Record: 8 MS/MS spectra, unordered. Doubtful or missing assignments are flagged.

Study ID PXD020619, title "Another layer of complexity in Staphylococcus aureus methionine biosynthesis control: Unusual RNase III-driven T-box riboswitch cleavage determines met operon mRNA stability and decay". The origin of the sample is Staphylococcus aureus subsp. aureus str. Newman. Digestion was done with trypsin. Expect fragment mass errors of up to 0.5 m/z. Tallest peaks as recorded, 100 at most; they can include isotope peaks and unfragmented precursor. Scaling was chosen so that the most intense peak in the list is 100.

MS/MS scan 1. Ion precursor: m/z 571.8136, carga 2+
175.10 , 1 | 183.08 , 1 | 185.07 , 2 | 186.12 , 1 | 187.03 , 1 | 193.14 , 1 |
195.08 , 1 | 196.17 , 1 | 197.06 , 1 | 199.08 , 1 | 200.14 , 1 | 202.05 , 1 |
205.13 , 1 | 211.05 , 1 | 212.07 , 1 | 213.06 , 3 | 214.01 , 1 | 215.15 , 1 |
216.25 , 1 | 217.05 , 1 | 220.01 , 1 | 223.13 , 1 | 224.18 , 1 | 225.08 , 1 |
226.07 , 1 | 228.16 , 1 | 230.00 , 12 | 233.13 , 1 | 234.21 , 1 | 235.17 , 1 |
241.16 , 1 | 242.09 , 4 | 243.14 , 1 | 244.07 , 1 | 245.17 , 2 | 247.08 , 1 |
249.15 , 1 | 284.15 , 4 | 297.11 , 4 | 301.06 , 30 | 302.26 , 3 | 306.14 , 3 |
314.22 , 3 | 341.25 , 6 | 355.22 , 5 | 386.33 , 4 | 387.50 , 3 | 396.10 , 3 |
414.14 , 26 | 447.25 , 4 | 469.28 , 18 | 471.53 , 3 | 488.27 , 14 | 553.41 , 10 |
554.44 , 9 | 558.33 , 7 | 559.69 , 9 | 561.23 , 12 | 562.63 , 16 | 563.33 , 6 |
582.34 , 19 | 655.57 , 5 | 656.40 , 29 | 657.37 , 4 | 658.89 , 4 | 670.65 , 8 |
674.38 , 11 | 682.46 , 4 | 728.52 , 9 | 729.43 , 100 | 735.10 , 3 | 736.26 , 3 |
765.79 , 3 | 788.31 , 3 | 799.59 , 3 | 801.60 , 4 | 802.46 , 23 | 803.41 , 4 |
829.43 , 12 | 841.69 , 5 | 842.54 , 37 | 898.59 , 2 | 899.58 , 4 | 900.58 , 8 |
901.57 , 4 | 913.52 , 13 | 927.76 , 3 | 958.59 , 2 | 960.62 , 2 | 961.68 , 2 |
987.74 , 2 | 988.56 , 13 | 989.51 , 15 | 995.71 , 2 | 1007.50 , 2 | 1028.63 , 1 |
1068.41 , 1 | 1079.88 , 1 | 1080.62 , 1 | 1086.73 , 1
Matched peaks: 242.09 y2 | 355.22 y3 | 469.28 y4 | 582.34 y5 | 729.43 y6 | 842.54 y7 | 913.52 y8 | 230.00 b2 | 301.06 b3 | 414.14 b4 | 561.23 b5 | 674.38 b6 | 788.31 b7 | 958.59 b9 | 213.06 b2-NH3 | 284.15 b3-NH3 | 396.10 b4-H2O | 656.40 b6-H2O | 386.33 a4 | 562.63 prec-H2O++
Best candidate: NDAIFINIGR[+10.0083]
Posterior probability: 99%
Other possibilities: none found
Elemental formula: C44[13C]6H81N11[15N]4O15
Calculated mass: 1141.6119 Da
Bonds covered: 8 of 9
Protein: D-isomer specific 2-hydroxyacid dehydrogenase (NWMN_0801, A0A0H3KBQ5)
Species: Staphylococcus aureus

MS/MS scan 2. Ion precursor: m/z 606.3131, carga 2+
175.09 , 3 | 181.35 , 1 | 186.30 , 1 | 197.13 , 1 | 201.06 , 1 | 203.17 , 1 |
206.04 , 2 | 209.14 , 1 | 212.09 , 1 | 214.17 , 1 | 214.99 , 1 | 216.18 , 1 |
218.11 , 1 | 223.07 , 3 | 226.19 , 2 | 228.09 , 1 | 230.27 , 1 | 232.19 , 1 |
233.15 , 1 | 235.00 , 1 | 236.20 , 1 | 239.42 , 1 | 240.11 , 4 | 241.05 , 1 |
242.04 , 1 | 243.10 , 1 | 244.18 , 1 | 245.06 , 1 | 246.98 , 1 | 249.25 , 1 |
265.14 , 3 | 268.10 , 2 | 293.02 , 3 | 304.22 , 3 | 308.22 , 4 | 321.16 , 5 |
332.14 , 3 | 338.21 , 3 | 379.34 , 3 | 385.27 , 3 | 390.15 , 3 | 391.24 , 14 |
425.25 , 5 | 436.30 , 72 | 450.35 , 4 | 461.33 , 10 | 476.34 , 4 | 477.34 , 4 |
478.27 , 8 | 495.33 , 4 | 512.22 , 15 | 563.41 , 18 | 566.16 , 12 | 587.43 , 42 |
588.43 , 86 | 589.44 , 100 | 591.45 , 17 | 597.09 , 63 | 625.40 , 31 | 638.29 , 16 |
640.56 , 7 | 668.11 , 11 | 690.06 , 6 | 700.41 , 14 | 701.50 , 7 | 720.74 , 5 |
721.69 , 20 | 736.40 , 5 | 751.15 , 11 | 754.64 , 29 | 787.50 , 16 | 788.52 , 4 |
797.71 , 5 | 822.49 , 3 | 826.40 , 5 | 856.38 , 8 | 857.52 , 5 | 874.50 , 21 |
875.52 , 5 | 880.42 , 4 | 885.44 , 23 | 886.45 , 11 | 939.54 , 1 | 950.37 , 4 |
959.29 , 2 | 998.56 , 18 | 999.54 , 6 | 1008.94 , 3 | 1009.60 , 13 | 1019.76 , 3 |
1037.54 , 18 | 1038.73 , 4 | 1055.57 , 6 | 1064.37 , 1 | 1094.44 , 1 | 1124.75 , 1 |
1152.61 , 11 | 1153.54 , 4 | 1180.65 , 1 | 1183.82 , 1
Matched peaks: 175.09 y1 | 338.21 y2 | 425.25 y3 | 512.22 y4 | 625.40 y5 | 885.44 y7 | 998.56 y8 | 587.43 b4 | 700.41 b5 | 787.50 b6 | 874.50 b7 | 1037.54 b8 | 321.16 y2-NH3 | 495.33 y4-NH3 | 736.40 y6-H2O | 1009.60 a8 | 597.09 prec-H2O++ | 701.50 b5 isotope | 788.52 b6 isotope | 875.52 b7 isotope | 886.45 y7 isotope | 999.54 y8 isotope | 1038.73 b8 isotope
Best candidate: [+57.0215]-RLMEISSYR
Posterior probability: 85%
Other possibilities: none found
Elemental formula: C51H86N16O16S
Calculated mass: 1210.6128 Da
Bonds covered: 7 of 8
Protein: Small ribosomal subunit protein uS13 (rpsM, A6QJ68)
Species: Staphylococcus aureus

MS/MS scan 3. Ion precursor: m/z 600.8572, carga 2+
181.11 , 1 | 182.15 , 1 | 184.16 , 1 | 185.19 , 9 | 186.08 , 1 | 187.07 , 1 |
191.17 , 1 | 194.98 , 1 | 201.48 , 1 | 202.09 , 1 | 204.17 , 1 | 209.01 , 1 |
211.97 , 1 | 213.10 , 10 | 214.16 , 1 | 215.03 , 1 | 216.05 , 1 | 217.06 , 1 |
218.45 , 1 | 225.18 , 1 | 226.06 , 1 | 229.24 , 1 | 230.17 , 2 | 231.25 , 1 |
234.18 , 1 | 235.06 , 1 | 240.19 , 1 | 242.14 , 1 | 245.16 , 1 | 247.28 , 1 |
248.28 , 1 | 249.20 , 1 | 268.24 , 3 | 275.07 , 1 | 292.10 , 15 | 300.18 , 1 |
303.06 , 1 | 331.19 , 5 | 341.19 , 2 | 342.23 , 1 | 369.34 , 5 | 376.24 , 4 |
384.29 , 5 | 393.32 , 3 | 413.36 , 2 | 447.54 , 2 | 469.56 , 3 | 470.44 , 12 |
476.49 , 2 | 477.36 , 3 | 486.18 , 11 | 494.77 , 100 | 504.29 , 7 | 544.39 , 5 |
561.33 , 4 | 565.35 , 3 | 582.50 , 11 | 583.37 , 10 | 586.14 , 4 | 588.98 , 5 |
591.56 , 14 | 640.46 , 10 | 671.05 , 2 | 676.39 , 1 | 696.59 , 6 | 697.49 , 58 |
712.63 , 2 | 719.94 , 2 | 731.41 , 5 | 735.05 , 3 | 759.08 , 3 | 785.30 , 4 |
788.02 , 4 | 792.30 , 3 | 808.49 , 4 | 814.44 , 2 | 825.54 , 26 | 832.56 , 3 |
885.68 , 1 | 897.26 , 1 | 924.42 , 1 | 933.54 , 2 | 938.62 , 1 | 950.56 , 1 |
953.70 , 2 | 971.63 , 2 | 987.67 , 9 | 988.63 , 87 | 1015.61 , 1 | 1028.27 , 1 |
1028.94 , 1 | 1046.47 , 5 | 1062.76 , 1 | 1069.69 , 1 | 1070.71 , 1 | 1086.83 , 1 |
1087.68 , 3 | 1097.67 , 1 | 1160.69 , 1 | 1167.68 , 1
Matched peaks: 268.24 y2 | 369.34 y3 | 470.44 y4 | 292.10 y5++ | 640.46 y6 | 697.49 y7 | 825.54 y8 | 988.63 y9 | 494.77 y9++ | 1087.68 y10 | 213.10 b2 | 376.24 b3 | 504.29 b4 | 561.33 b5 | 731.41 b7 | 832.56 b8 | 1046.47 b10 | 565.35 y5-H2O | 808.49 y8-NH3 | 971.63 y9-NH3 | 814.44 b8-H2O | 185.19 a2 | 486.18 b4-H2O or y9-H2O++ | 591.56 prec-H2O++
Best candidate: LVYQGGITTIK[+8.0142]
Posterior probability: 99%
Other possibilities: none found
Elemental formula: C49[13C]6H93N11[15N]2O16
Calculated mass: 1199.7005 Da
Bonds covered: 10 of 10
Protein: Propeptide, PepSY amd peptidase M4 (NWMN_1639, A0A0H3K8T7)
Species: Staphylococcus aureus

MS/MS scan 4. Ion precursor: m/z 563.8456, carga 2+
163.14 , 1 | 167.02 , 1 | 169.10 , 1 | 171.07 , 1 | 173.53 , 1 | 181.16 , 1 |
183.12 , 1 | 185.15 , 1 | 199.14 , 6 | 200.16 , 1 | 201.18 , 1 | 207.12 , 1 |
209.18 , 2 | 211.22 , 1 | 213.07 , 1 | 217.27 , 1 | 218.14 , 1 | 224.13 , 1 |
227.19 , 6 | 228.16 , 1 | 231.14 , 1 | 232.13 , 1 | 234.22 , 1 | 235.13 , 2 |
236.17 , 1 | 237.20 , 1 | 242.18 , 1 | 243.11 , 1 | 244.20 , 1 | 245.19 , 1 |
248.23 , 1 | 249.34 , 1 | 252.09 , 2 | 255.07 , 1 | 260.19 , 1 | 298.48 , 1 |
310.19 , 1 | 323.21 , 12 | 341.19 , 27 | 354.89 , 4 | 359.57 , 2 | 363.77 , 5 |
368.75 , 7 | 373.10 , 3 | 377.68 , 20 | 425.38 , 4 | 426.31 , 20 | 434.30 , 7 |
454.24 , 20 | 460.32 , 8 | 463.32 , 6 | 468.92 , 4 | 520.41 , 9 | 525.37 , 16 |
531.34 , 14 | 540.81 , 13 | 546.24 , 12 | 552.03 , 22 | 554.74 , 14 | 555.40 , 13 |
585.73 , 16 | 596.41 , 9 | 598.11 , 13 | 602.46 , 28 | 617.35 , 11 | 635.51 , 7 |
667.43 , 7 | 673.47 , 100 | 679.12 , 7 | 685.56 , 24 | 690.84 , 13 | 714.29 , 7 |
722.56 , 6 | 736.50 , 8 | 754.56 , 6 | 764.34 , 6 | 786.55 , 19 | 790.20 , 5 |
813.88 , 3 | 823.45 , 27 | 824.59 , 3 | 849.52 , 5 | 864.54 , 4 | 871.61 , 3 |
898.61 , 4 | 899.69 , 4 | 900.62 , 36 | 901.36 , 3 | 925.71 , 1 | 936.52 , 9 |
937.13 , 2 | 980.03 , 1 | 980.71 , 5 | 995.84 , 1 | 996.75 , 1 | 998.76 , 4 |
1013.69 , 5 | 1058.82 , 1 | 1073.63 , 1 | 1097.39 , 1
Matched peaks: 460.32 y4 | 531.34 y5 | 602.46 y6 | 673.47 y7 | 786.55 y8 | 900.62 y9 | 227.19 b2 | 341.19 b3 | 454.24 b4 | 525.37 b5 | 596.41 b6 | 667.43 b7 | 754.56 b8 | 980.71 b10 | 209.18 b2-H2O | 323.21 b3-H2O | 736.50 b8-H2O | 849.52 b9-H2O | 199.14 a2 | 426.31 a4 | 554.74 prec-H2O++
Best candidate: [+26.0157]-ISNIAAASLIK
Posterior probability: 75%
Other possibilities: none found

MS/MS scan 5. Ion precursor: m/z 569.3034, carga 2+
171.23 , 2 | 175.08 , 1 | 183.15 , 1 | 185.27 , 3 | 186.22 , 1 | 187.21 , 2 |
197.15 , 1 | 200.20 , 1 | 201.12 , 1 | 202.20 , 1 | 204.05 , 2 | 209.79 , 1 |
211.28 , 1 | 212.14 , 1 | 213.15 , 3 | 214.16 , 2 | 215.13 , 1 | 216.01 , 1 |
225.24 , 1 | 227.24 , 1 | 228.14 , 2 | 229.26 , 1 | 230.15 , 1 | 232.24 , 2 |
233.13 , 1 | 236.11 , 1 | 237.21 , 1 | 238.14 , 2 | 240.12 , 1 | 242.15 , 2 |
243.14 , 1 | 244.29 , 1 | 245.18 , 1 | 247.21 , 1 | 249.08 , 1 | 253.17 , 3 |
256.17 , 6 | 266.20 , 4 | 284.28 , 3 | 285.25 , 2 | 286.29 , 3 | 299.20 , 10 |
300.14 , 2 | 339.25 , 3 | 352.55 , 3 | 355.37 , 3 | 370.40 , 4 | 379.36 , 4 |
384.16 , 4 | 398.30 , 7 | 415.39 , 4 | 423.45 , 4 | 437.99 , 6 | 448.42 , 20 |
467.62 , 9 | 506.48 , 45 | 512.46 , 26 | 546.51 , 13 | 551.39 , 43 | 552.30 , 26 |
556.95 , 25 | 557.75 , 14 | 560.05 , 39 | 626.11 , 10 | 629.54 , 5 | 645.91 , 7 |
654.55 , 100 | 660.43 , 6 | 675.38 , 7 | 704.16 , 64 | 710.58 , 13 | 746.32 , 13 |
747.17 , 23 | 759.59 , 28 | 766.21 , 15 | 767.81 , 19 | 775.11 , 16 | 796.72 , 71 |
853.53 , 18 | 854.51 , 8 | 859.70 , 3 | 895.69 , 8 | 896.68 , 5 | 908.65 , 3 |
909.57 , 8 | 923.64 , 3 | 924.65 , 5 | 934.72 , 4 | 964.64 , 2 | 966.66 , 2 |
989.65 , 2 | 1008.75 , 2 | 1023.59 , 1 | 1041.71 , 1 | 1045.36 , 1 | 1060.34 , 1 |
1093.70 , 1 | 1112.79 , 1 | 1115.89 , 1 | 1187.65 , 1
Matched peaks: 284.28 y2 | 853.53 y7 | 398.30 b4 | 266.20 y2-H2O | 379.36 y3-H2O | 966.66 b9-NH3 | 370.40 a4 | 512.46 y4 or b5 | 626.11 y5 or b6 | 560.05 prec-H2O++
Best candidate: GLNINNDIEK[+8.0142]
Posterior probability: 40%
Other possibilities: none found

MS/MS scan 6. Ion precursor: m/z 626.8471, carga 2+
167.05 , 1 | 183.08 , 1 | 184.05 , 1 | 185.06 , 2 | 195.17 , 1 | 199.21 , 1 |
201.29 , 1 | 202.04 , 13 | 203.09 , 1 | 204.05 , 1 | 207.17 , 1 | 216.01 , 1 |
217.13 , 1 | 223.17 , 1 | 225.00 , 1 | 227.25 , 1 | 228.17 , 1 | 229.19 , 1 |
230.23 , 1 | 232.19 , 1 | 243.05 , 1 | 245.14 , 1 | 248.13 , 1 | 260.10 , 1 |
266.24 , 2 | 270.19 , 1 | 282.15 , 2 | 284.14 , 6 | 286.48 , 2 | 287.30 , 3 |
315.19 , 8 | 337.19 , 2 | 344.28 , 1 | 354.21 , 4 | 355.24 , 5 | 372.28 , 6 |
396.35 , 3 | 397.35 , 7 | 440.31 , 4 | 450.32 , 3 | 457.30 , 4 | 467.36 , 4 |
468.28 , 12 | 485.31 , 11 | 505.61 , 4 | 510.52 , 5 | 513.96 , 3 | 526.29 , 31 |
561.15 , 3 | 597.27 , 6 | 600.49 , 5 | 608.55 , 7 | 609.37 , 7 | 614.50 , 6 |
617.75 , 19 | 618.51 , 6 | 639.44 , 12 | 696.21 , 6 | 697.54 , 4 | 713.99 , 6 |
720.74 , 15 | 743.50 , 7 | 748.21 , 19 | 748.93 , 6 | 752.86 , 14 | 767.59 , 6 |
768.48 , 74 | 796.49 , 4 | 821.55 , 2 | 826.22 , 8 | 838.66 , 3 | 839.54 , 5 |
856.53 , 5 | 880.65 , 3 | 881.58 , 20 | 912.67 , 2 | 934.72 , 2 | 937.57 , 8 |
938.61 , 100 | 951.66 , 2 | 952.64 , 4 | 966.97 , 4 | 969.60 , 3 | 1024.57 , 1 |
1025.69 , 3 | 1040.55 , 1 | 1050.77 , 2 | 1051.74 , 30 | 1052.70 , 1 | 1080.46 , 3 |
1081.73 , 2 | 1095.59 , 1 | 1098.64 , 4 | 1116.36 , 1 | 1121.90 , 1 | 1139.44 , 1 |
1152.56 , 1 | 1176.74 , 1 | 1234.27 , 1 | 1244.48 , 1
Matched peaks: 284.14 y2 | 397.35 y3 | 510.52 y4 | 639.44 y5 | 768.48 y6 | 881.58 y7 | 938.61 y8 | 1051.74 y9 | 526.29 y9++ | 202.04 b2 | 315.19 b3 | 372.28 b4 | 485.31 b5 | 614.50 b6 | 743.50 b7 | 856.53 b8 | 969.60 b9 | 1098.64 b10 | 266.24 y2-H2O | 354.21 b4-H2O | 355.24 b4-NH3 | 467.36 b5-H2O | 468.28 b5-NH3 | 597.27 b6-NH3 | 839.54 b8-NH3 | 952.64 b9-NH3 | 287.30 a3 | 457.30 a5 | 617.75 prec-H2O++ | 1052.70 y9 isotope
Best candidate: SNIGIEEILEK[+8.0142]
Posterior probability: 99%
Other possibilities: none found
Elemental formula: C48[13C]6H93N11[15N]2O20
Calculated mass: 1251.6802 Da
Bonds covered: 9 of 10
Protein: Elongation factor 4 (lepA, A6QHC7)
Species: Staphylococcus aureus

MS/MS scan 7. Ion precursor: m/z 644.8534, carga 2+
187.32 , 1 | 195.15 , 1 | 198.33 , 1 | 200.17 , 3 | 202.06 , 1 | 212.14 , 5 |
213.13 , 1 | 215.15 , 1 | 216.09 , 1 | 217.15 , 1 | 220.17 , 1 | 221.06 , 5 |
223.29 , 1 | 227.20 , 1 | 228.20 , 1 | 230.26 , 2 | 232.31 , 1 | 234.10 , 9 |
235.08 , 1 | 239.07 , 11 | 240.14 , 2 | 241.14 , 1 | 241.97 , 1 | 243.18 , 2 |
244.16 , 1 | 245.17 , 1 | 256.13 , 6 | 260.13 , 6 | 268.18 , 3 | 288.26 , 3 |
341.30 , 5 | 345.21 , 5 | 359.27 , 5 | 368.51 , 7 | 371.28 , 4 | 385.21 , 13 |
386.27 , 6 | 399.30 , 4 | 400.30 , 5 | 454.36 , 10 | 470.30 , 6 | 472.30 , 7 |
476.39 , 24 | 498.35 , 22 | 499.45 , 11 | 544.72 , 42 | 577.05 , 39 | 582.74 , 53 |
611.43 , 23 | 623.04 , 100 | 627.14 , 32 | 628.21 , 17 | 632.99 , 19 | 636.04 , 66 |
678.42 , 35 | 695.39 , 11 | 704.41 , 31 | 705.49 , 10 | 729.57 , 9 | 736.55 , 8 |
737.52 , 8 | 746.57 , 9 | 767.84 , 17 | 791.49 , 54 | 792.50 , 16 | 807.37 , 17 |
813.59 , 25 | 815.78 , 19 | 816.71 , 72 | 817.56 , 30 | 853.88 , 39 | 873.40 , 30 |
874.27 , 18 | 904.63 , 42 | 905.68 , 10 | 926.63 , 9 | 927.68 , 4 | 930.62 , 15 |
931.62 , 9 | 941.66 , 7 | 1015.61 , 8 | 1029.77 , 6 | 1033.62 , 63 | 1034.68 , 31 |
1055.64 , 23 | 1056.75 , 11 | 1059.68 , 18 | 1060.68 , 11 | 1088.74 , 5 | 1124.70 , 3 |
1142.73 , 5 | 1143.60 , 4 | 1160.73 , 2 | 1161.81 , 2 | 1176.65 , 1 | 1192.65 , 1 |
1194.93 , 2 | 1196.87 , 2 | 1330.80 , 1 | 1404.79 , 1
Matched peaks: 234.10 y2 | 476.39 y4 | 678.42 y6 | 791.49 y7 | 904.63 y8 | 1033.62 y9 | 256.13 b2 | 385.21 b3 | 498.35 b4 | 611.43 b5 | 813.59 b7 | 926.63 b8 | 1055.64 b9 | 1142.73 b10 | 345.21 y3-H2O | 1015.61 y9-H2O | 239.07 b2-NH3 | 1124.70 b10-H2O | 470.30 a4 | 636.04 prec-H2O++ | 792.50 y7 isotope | 905.68 y8 isotope | 927.68 b8 isotope | 1034.68 y9 isotope | 1056.75 b9 isotope
Best candidate: [+26.0157]-TKEIISDIESK
Posterior probability: 85%
Other possibilities: none found
Calculated mass: 1287.6922 Da
Bonds covered: 8 of 10
Protein: Uncharacterized protein (NWMN_1861, A0A0H3K9B0)
Species: Staphylococcus aureus

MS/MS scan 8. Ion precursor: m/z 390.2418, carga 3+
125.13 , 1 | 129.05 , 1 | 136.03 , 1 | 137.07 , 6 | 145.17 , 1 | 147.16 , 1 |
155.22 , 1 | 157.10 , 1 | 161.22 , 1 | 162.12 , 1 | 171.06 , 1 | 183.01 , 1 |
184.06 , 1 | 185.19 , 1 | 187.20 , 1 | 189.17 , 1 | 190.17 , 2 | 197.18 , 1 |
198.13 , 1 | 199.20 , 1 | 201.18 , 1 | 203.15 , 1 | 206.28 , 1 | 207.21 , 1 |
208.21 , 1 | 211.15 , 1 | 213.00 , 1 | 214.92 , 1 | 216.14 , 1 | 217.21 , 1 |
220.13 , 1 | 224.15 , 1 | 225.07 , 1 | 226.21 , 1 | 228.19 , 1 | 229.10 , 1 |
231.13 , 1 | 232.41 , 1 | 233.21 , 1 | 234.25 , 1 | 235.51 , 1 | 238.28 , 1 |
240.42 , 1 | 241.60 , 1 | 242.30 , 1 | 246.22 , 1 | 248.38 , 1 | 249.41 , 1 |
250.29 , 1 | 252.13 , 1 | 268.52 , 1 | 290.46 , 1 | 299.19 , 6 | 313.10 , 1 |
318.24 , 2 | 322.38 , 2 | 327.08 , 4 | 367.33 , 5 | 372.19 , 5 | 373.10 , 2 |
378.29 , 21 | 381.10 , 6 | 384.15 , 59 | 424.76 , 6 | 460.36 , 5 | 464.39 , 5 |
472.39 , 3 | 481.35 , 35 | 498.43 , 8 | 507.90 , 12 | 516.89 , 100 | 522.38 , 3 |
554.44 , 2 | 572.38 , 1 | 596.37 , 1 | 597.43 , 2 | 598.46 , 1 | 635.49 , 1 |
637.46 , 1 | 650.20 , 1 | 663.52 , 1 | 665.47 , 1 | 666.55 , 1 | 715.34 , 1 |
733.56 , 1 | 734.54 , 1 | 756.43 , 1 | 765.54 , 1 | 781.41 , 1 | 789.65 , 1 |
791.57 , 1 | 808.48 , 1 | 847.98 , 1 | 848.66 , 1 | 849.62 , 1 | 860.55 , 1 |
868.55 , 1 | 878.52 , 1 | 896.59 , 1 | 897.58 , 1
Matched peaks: 498.43 y4 | 597.43 y5 | 299.19 y5++ | 367.33 y6++ | 424.76 y7++ | 481.35 y8++ | 516.89 y9++ | 464.39 b8++ | 137.07 y1-H2O | 472.39 y8-H2O++ | 190.17 b2-H2O | 507.90 b9++ or y9-H2O++ | 384.15 prec-H2O+++ | 598.46 y5 isotope
Best candidate: K[+8.0142]AIDK[+8.0142]VQQSK[+8.0142]
Posterior probability: 99%
Other possibilities: none found
Elemental formula: C31[13C]18H89N9[15N]6O16
Calculated mass: 1167.7038 Da
Bonds covered: 7 of 9
Protein: Diaminopimelate decarboxylase (lysA, A0A0H3KCP4)
Species: Staphylococcus aureus